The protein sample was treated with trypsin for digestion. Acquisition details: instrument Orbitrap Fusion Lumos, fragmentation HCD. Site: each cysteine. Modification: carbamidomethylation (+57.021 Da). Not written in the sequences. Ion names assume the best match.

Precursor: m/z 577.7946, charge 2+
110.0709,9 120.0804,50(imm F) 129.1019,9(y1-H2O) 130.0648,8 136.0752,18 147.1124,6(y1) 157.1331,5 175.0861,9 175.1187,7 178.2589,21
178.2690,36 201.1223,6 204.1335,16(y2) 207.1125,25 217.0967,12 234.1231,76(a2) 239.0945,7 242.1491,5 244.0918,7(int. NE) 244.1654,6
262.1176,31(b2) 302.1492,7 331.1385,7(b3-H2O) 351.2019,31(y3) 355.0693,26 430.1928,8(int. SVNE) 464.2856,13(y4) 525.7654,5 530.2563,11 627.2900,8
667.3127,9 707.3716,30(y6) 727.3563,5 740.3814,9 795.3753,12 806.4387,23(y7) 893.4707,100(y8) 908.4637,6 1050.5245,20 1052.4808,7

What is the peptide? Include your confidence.
NFSVNEIFGK (almost certain)